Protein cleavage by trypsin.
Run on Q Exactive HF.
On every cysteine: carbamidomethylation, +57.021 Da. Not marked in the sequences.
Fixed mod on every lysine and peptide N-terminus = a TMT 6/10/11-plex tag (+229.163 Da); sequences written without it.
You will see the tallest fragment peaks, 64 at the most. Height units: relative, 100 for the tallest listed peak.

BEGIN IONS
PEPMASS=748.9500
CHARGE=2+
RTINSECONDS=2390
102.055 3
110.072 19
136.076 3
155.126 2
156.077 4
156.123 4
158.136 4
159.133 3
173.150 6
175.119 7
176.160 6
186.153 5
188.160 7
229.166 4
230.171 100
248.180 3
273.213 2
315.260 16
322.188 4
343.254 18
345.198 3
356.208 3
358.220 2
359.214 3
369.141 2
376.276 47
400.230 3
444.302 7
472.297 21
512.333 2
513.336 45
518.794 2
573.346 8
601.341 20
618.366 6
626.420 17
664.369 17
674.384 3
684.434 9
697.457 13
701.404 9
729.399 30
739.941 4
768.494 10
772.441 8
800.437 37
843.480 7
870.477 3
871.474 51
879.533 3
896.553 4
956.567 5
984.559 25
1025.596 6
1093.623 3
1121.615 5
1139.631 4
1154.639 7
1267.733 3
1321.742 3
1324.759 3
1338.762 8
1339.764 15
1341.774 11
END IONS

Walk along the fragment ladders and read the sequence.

The precursor appears at m/z 748.9500 with charge 2+; its neutral mass is 1495.885 Da.

y ladder, starting at 19.018 for water plus a proton, read from the C-terminus:
y1 376.276: +357.258 = K(+229.16)
y2 513.336: +137.060 = H
y3 626.420: +113.084 = L/I
y4 697.457: +71.037 = A
y5 768.494: +71.037 = A
y6 896.553: +128.059 = Q
y7 1025.596: +129.043 = E
y8 1154.639: +129.043 = E
End of the y ladder to MH+: 342.25 = L/I with the terminal +229.16

The b-ion series, read from the N-terminus, with a start of 1.007 (one proton):
b1 343.254: +342.247 = L/I with the terminal +229.16
b2 472.297: +129.043 = E
b3 601.341: +129.044 = E
b4 729.399: +128.058 = Q
b5 800.437: +71.038 = A
b6 871.474: +71.037 = A
b7 984.559: +113.085 = L/I
b8 1121.615: +137.056 = H
From the final b ion to the whole peptide (MH+ minus water): 357.27 = K(+229.16)

The sequence assigned to this spectrum is LEEQAALHK, and its computed mass is 1495.876 Da. These steps cannot tell L from I.

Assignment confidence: 99%
Assignments: 102.055 -> imm(E); 110.072 -> imm(H); 230.171 -> intact tag; 315.260 -> a1; 322.188 -> int ALH; 343.254 -> b1; 376.276 -> y1; 444.302 -> a2; 472.297 -> b2; 513.336 -> y2; 573.346 -> a3; 601.341 -> b3; 626.420 -> y3; 697.457 -> y4; 701.404 -> a4; 729.399 -> b4; 739.941 -> parent-H2O++; 768.494 -> y5; 772.441 -> a5; 800.437 -> b5; 843.480 -> a6; 871.474 -> b6; 879.533 -> y6-NH3; 896.553 -> y6; 956.567 -> a7; 984.559 -> b7; 1025.596 -> y7; 1093.623 -> a8; 1121.615 -> b8; 1154.639 -> y8